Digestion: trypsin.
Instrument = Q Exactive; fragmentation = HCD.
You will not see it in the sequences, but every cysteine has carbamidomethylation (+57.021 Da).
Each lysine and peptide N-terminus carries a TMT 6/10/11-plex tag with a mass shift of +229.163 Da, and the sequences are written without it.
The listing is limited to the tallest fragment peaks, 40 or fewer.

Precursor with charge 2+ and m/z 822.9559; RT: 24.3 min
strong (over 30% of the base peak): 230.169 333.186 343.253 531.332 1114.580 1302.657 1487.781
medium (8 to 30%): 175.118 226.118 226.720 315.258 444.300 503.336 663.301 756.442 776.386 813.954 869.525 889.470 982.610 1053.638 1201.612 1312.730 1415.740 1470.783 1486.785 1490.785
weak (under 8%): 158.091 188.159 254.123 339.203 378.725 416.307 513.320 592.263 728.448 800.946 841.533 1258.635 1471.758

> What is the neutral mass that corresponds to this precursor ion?
The calculation (m/z − 1.00728) × 2 returns 1643.897 Da.

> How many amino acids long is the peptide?
Residue count: 14.

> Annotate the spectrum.
y1-NH3	158.091
y1	175.118
int. PQ	226.118
whole tag	230.169
a1	315.258
y3	333.186
int. PQL	339.203
b1	343.253
a2	416.307
b2	444.300
a3	503.336
b3-H2O	513.320
b3	531.332
y6	592.263
y7	663.301
a5	728.448
b5	756.442
y8	776.386
p-H2O++	813.954
a6	841.533
b6	869.525
y9	889.470
b7	982.610
b8	1053.638
y11	1114.580
y12	1201.612
y13	1302.657
b11	1312.730
b13	1470.783

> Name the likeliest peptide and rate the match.
LTSPQLLASGDGTR
Probability: 99%
Lower-ranked matches: none

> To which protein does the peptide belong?
Uncharacterized protein (AN1_LOCUS6532, A0A654EU67), residues 280 to 293; it is shared, with other genes numbering 3.

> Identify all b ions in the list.
b1, b2, b3, b5, b6, b7, b8, b11 and b13.